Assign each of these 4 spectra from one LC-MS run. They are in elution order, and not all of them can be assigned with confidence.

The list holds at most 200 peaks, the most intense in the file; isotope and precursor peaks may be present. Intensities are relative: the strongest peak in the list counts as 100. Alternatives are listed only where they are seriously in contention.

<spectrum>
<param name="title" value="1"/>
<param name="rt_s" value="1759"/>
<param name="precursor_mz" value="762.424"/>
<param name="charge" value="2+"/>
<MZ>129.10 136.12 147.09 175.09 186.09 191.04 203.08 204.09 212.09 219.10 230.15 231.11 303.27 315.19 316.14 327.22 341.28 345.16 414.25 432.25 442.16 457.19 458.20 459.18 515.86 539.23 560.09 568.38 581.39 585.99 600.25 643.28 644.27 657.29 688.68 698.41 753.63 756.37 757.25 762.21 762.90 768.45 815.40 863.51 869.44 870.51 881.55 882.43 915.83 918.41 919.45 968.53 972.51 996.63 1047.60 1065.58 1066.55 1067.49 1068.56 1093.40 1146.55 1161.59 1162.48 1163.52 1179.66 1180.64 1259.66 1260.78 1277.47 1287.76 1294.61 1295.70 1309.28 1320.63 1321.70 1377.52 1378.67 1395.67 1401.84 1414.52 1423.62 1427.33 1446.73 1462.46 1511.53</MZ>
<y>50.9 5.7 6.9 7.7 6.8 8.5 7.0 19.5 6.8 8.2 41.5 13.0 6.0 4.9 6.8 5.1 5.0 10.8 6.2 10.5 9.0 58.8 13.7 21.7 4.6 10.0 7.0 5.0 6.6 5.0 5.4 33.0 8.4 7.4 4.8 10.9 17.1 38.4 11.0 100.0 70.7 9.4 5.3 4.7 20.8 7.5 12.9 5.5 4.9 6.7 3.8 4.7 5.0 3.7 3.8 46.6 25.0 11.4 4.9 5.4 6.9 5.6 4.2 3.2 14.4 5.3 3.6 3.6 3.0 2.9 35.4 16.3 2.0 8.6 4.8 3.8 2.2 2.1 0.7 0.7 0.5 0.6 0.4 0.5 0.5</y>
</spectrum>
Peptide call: TKN[+0.9840]NPVLIGEPGVGK, 98%
Matched peaks: 147.09 y1, 204.09 y2, 303.27 y3, 457.19 y5, 643.28 y7, 756.37 y8, 869.44 y9, 968.53 y10, 1065.58 y11, 1179.66 y12, 1294.61 y13, 230.15 b2, 345.16 b3, 459.18 b4, 768.45 b7, 881.55 b8, 1320.63 b13, 1377.52 b14, 129.10 y1-18, 186.09 y2-18, 1047.60 y11-18, 1161.59 y12-18, 581.39 y12-18(2+), 212.09 b2-18, 327.22 b3-18, 442.16 b4-17, 539.23 b5-17, 863.51 b8-18, 1146.55 b11-18, 753.63 precursor-18(2+), 458.20 y5 isotope, 644.27 y7 isotope, 757.25 y8 isotope, 870.51 y9 isotope, 882.43 b8 isotope, 1066.55 y11 isotope, 1162.48 y12-18 isotope, 1180.64 y12 isotope, 1295.70 y13 isotope, 1321.70 b13 isotope, 1378.67 b14 isotope

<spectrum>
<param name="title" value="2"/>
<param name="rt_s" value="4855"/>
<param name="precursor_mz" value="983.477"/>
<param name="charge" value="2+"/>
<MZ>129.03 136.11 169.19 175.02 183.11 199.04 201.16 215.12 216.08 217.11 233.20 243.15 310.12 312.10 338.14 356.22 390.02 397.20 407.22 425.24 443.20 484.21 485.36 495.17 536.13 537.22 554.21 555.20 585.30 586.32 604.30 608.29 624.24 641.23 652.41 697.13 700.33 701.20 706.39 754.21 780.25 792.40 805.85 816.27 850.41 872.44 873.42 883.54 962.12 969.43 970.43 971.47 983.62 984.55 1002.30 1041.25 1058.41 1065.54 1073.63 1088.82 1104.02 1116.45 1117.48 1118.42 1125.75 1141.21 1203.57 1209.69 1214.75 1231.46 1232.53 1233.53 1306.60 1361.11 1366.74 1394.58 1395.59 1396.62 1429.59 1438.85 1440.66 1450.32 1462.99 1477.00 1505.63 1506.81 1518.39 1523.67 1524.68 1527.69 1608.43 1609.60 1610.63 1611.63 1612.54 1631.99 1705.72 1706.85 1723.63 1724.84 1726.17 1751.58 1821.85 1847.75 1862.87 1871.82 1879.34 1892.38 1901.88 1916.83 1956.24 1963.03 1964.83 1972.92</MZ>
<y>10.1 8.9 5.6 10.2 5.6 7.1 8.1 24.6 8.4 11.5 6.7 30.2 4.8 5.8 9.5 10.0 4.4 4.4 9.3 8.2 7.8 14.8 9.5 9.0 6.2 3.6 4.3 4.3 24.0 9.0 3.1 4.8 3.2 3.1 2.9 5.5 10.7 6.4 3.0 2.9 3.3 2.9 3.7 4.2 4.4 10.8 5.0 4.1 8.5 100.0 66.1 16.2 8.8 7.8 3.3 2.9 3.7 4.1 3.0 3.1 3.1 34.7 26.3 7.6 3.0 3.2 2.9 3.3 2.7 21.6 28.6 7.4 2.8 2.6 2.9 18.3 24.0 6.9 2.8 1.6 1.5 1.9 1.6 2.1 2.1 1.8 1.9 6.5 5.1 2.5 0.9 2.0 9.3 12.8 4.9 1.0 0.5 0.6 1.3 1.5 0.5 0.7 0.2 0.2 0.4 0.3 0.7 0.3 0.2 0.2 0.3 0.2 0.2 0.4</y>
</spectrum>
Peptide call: ELLSQ[+0.9840]YDFPGDDTPIVR, 90%
Matched peaks: 175.02 y1, 484.21 y4, 585.30 y5, 700.33 y6, 872.44 y8, 969.43 y9, 1116.45 y10, 1231.46 y11, 1394.58 y12, 1523.67 y13, 1610.63 y14, 805.85 y14(2+), 243.15 b2, 356.22 b3, 443.20 b4, 850.41 b7, 1505.63 y13-18, 1705.72 y15-18, 338.14 b3-18, 425.24 b4-18, 554.21 b5-18, 215.12 a2, 136.11 imm(Y), 586.32 y5 isotope, 701.20 y6 isotope, 873.42 y8 isotope, 970.43 y9 isotope, 1117.48 y10 isotope, 1506.81 y13-18 isotope, 1524.68 y13 isotope

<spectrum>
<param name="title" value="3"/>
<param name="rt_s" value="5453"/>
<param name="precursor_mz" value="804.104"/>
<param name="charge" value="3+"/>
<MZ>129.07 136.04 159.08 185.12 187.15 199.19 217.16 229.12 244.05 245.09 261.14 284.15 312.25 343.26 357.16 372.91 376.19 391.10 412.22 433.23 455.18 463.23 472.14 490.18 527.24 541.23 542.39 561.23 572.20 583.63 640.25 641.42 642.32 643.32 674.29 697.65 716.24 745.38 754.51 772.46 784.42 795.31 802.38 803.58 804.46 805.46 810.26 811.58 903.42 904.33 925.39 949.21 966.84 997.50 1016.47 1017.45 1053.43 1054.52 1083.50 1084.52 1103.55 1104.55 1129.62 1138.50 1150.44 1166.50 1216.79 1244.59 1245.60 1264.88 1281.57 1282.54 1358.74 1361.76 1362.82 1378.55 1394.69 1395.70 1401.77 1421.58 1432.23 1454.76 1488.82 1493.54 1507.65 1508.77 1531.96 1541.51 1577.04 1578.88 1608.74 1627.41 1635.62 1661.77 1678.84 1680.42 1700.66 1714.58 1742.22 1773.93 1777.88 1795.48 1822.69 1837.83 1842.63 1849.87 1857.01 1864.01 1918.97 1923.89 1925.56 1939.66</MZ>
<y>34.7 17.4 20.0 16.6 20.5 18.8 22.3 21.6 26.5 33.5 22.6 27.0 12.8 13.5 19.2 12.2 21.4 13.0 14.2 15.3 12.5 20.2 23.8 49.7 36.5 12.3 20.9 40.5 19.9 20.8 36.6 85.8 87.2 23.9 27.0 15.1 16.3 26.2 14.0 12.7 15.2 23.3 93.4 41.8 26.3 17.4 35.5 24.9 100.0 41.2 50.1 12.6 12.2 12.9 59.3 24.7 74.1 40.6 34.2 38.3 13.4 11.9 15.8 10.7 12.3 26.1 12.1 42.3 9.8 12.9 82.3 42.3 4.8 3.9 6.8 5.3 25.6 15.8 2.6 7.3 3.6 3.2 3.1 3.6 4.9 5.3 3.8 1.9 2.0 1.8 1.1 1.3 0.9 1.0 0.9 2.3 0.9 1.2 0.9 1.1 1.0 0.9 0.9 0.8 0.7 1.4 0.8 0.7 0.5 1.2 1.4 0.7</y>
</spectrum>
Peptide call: N[+0.9840]GLRVTPADQIDIITGALAGTANK, 85%
Matched peaks: 261.14 y2, 433.23 y4, 217.16 y4(2+), 490.18 y5, 561.23 y6, 674.29 y7, 745.38 y8, 903.42 y10, 1016.47 y11, 1129.62 y12, 1244.59 y13, 541.23 b5, 642.32 b6, 810.26 b8, 463.23 b9(2+), 1053.43 b10, 527.24 b10(2+), 1166.50 b11, 583.63 b11(2+), 1281.57 b12, 641.42 b12(2+), 1394.69 b13, 697.65 b13(2+), 1507.65 b14, 754.51 b14(2+), 1608.74 b15, 1849.87 b18, 129.07 y1-18, 244.05 y2-17, 472.14 y5-18, 784.42 y9-18, 1138.50 a11, 925.39 b9 or b18(2+), 643.32 b6 isotope, 904.33 y10 isotope, 1017.45 y11 isotope, 1054.52 b10 isotope, 1245.60 y13 isotope, 1282.54 b12 isotope, 1395.70 b13 isotope, 1508.77 b14 isotope

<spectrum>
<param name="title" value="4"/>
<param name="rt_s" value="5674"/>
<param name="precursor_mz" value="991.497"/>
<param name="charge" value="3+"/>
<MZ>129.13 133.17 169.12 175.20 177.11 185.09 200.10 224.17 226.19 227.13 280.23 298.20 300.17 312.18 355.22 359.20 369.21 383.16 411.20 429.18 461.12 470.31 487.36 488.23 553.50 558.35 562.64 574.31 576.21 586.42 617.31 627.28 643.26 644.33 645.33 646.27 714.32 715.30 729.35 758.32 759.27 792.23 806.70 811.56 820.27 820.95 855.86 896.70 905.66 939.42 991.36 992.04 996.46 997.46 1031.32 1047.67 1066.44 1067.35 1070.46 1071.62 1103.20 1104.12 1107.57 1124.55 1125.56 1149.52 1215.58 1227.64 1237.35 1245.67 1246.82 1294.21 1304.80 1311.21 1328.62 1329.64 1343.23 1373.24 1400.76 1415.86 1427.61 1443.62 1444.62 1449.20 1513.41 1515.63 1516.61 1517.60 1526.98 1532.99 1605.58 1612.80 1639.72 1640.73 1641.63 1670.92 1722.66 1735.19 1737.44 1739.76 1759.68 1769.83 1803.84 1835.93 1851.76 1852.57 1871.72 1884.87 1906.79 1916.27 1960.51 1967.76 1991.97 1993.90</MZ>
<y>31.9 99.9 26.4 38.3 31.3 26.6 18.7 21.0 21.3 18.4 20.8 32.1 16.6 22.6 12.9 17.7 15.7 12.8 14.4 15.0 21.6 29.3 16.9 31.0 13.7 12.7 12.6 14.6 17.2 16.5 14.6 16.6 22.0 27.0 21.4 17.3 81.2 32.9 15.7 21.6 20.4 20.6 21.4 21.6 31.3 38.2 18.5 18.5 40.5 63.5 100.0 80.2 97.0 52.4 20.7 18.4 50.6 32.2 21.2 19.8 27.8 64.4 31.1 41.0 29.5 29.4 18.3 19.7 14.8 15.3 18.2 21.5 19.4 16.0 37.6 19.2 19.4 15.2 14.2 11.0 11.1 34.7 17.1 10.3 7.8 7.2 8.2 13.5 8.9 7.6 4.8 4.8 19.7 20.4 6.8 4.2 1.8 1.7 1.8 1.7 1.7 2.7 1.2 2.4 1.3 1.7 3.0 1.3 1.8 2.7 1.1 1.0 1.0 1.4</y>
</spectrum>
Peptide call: AIPTVYLFQNGQPVDGFQ[+0.9840]GPQPEEAIR, 40% or AIPTVYLFQN[+0.9840]GQPVDGFQGPQPEEAIR, 20% or AIPTVYLFQNGQPVDGFQGPQPEEAIR isolated at M+1, 10%
Matched peaks for the first candidate: 175.20 y1, 359.20 y3, 488.23 y4, 617.31 y5, 714.32 y6, 939.42 y8, 996.46 y9, 1329.64 y12, 820.95 y15(2+), 185.09 b2, 383.16 b4, 758.32 b7, 905.66 b8, 574.31 b10(2+), 1066.44 b20(2+), 1343.23 b25(2+), 1427.61 y13-17, 627.28 b6-18, 355.22 a4, 470.31 y8(2+) or y4-18, 997.46 y9 isotope

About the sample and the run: The protein sample was treated with trypsin for digestion. Setup: Orbitrap Fusion, HCD. Low-resolution MS/MS; allow 0.5 m/z on fragment masses.